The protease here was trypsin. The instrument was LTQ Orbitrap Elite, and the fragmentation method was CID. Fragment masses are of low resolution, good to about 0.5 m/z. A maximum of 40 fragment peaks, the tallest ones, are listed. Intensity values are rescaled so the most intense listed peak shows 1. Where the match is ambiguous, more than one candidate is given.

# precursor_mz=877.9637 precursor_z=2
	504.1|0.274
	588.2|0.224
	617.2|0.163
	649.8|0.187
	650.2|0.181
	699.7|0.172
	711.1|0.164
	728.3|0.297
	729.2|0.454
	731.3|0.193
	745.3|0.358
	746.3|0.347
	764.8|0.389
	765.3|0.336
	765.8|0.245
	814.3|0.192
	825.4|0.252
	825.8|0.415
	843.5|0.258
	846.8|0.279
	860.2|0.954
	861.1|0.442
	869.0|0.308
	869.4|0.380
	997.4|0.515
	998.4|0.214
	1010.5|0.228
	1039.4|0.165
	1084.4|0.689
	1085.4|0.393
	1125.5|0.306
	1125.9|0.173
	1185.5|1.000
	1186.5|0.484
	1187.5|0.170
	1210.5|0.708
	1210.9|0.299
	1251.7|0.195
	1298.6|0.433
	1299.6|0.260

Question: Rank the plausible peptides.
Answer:
1. ILMVLTSHDQLGNTGR (confidence 99%)

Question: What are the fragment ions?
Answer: 504.1 = y5, 617.2 = y6, 745.3 = y7, 860.2 = y8, 997.4 = y9, 1084.4 = y10, 1185.5 = y11, 1298.6 = y12, 649.8 = y12(2+), 764.8 = y14(2+), 1010.5 = b9, 1251.7 = b11, 728.3 = y7-17, 869.0 = precursor-18(2+), 861.1 = y8 isotope, 998.4 = y9 isotope, 1085.4 = y10 isotope, 1186.5 = y11 isotope, 1299.6 = y12 isotope

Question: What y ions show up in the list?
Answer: y5, y6, y7, y8, y9, y10, y11, y12 and y14.

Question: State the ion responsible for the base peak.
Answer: m/z 1185.5 is assigned as y11, that is, the last 11 residues (TSHDQLGNTGR), charge 1+.

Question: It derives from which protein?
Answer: Dimethylallyltransferase (A4A59_24440, A0A154IG93, Rhizobium leguminosarum), residues 3 to 18 (other genes whose proteins hold it: 9).